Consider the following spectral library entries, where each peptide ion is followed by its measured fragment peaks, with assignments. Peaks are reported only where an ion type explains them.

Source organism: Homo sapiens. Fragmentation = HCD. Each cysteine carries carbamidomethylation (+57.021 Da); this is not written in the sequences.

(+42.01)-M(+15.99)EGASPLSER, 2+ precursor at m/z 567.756
162.058|8 = a(1); 175.119|12 = y(1); 187.070|5 = internal EG; 190.053|100 = b(1); 255.096|7 = b(2)-CH4SO
301.167|10 = y(5)^2; 312.118|6 = b(3)-CH4SO; 319.094|10 = b(2); 376.116|28 = b(3); 391.192|12 = y(3)
447.153|7 = b(4); 535.760|13 = precursor-CH4SO^2; 601.329|58 = y(5); 688.361|52 = y(6); 759.397|20 = y(7)
816.419|53 = y(8); 927.450|14 = y(9)-H2O; 945.461|86 = y(9)
ID confidence: 99%

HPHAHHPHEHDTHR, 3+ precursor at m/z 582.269
110.072|62 = Imm-H; 175.119|24 = y(1); 207.124|8 = a(2); 209.103|4 = internal HA; 235.119|100 = b(2)
275.125|9 = internal HH; 354.167|24 = b(3)-H2O; 413.225|18 = y(3); 466.209|23 = y(7)^2; 504.231|11 = y(12)^3
505.728|4 = y(8)-H2O^2; 514.736|45 = y(8)^2; 536.583|28 = y(13)^3; 562.262|5 = b(5)-H2O; 574.261|25 = y(9)-H2O^2
576.264|38 = precursor-H2O^3; 580.273|4 = b(5); 651.795|5 = y(10)^2; 665.312|15 = y(5); 687.315|18 = y(11)^2
699.321|12 = b(6)-H2O; 717.331|4 = b(6); 755.842|19 = y(12)^2; 794.352|14 = y(6); 804.369|23 = y(13)^2
931.413|22 = y(7); 1028.464|33 = y(8)
ID confidence: 99%

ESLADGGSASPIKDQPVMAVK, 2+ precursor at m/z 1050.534
129.102|15 = y(1)-H2O; 130.086|7 = y(1)-NH3; 147.113|21 = y(1); 246.181|27 = y(2); 300.156|7 = internal LAD
312.154|24 = b(3)-H2O; 317.217|31 = y(3); 330.167|11 = b(3); 448.258|41 = y(4); 644.379|44 = y(6)
735.899|13 = y(14)^2; 755.408|24 = y(7)-NH3; 772.436|22 = y(7); 792.924|89 = y(16)^2; 850.435|25 = y(17)^2
857.372|14 = b(10)-H2O; 875.382|15 = b(10); 885.951|19 = y(18)^2; 887.468|20 = y(8); 919.449|7 = b(19)-NH3^2
927.950|14 = b(19)^2; 1015.564|14 = y(9); 1041.533|100 = precursor-H2O^2; 1225.694|77 = y(11); 1312.728|34 = y(12)
1328.646|22 = b(14); 1383.773|17 = y(13); 1438.697|16 = b(15)-H2O; 1456.678|24 = b(15); 1527.803|14 = y(15)
1584.829|14 = y(16); 1699.849|13 = y(17)
ID confidence: 99%